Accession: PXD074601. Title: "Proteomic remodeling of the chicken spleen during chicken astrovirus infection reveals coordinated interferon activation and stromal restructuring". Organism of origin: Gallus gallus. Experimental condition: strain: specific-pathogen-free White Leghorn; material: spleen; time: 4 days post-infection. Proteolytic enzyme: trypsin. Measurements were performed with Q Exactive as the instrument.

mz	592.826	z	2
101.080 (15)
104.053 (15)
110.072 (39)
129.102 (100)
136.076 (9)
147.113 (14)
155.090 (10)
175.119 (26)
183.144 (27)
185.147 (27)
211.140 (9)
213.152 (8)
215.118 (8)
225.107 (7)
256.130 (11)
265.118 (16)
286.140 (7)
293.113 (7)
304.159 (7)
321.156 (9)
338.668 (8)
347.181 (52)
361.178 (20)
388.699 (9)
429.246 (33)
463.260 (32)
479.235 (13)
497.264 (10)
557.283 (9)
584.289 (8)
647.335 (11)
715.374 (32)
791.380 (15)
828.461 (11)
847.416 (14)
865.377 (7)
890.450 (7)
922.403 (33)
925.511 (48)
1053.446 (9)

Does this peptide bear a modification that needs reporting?
No.

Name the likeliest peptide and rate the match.
KMPIGTQPANK
Confidence: 0.99
Close rivals: none close

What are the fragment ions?
- y1-18, 129.102
- y9, 925.511
- y4, 429.246
- y7, 715.374
- y9^2, 463.260
- imm. M, 104.053
- y1, 147.113
- y8, 828.461

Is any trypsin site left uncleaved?
The missed-cleavage count is 1, with no cut after K1.

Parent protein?
CD74 molecule (CD74, A0A8V0YMJ9), residues 181 to 191; the same sequence is also encoded elsewhere (other genes: 2).

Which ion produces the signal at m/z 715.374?
For m/z 715.374, the assignment is y7: the last 7 residues (GTQPANK), charge 1+.